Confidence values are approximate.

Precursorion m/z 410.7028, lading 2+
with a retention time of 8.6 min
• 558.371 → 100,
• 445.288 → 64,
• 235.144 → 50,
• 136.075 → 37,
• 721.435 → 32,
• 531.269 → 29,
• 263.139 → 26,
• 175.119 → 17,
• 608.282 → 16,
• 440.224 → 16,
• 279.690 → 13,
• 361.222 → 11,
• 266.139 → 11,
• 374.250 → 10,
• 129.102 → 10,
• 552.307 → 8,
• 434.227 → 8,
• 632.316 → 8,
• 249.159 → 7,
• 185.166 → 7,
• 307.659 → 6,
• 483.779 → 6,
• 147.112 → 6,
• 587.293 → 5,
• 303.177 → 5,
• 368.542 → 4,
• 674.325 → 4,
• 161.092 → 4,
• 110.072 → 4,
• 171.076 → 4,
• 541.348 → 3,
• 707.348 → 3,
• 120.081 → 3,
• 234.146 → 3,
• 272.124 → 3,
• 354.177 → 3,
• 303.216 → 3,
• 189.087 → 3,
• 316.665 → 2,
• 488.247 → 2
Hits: {"TSTPMGAR": "very strong"}
Formula: C32H57N11O12S | Theoretical neutral mass: 819.3909 Da | Precursor mass error: +0.2 ppm | Intensity explained: 16% | Backbone bonds with an ion: 4 of 7 | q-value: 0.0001 | Species: Akkermansia muciniphila | Precursor neutral mass: 819.391 Da | Order not shown by the fragments: T1-S2, P4-M5, G6-A7
Ions assigned:
• 558.371 → 100 = ?,
• 445.288 → 64 = ?,
• 235.144 → 50 = ?,
• 136.075 → 37 = ?,
• 721.435 → 32 = ?,
• 531.269 → 29 = y5,
• 263.139 → 26 = ?,
• 175.119 → 17 = y1,
• 608.282 → 16 = ?,
• 440.224 → 16 = ?,
• 279.690 → 13 = ?,
• 361.222 → 11 = ?,
• 266.139 → 11 = y5 2+,
• 374.250 → 10 = ?,
• 129.102 → 10 = ?,
• 552.307 → 8 = ?,
• 434.227 → 8 = ?,
• 632.316 → 8 = y6,
• 249.159 → 7 = ?,
• 185.166 → 7 = ?,
• 307.659 → 6 = y6-H2O 2+,
• 483.779 → 6 = ?,
• 147.112 → 6 = ?,
• 587.293 → 5 = ?,
• 303.177 → 5 = y3,
• 368.542 → 4 = ?,
• 674.325 → 4 = ?,
• 161.092 → 4 = a2,
• 110.072 → 4 = ?,
• 171.076 → 4 = b2-H2O,
• 541.348 → 3 = ?,
• 707.348 → 3 = ?,
• 120.081 → 3 = ?,
• 234.146 → 3 = ?,
• 272.124 → 3 = b3-H2O,
• 354.177 → 3 = ?,
• 303.216 → 3 = ?,
• 189.087 → 3 = b2,
• 316.665 → 2 = y6 2+,
• 488.247 → 2 = ?
Likely co-fragmented peptide: VYIAAKR (2+), giving 263.139 b2; 303.216 y2; 374.250 y3; 445.288 y4; 558.371 y5; 721.435 y6

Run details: Sample from Akkermansia muciniphila ATCC BAA-835. Sample details: strain: MucT (ATCC BAA-835); material: cells; medium: basal medium; treatment: vehicle control; time: 12 h. Proteolysis: trypsin. These are HCD spectra acquired on Orbitrap Exploris 480.